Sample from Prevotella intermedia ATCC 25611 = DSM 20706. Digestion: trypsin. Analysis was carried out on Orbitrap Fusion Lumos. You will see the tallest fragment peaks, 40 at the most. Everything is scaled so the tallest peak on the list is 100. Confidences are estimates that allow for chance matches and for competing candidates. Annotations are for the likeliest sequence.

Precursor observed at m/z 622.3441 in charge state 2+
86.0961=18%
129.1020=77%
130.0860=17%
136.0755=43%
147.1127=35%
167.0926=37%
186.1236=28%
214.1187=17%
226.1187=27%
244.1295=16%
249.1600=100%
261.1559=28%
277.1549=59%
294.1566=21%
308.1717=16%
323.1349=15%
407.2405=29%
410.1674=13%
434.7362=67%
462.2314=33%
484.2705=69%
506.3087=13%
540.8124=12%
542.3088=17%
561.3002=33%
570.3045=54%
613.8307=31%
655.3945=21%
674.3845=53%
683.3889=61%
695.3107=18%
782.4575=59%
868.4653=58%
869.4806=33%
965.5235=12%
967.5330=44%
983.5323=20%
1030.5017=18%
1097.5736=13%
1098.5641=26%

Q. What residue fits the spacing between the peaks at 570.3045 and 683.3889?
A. A difference of 113.0844 is observed; it matches leucine or isoleucine (L/I), residue mass 113.0841.

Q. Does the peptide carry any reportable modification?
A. Yes, this peptide has carbamidomethylation on H4.

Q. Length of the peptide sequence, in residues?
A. 10 amino acid residues.

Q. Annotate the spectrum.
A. Imm-L/I 86.0961, y1-H2O 129.1020, y1-NH3 130.0860, Imm-Y 136.0755, y1 147.1127, y2-NH3 244.1295, a2 249.1600, y2 261.1559, b2 277.1549, int. VH(+57.02) 294.1566, int. H(+57.02)L 308.1717, int. IVH(+57.02) 407.2405, y7²⁺ 434.7362, y4 462.2314, y8²⁺ 484.2705, int. VH(+57.02)LV 506.3087, y9²⁺ 540.8124, a4 542.3088, y5 561.3002, b4 570.3045, precursor-NH3²⁺ 613.8307, a5 655.3945, y6 674.3845, b5 683.3889, b6 782.4575, y7 868.4653, b8-H2O 965.5235, y8 967.5330, b8 983.5323, b9 1097.5736

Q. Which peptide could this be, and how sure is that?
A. YIVH(+57.02)LVSNNK, 90%

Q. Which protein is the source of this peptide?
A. RagB/SusD family nutrient uptake outer membrane protein (CUB97_06185, A0A2M8M9H4), residues 225 to 234.

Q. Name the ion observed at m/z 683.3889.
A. At m/z 683.3889 the ion is b5, which denotes the first 5 residues (YIVHL), charge 1+.

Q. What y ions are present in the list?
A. y1, y2, y4, y5, y6, y7, y8 and y9.

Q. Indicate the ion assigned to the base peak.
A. The ion a2 accounts for m/z 249.1600: the first 2 residues (YI), charge 1+, minus CO.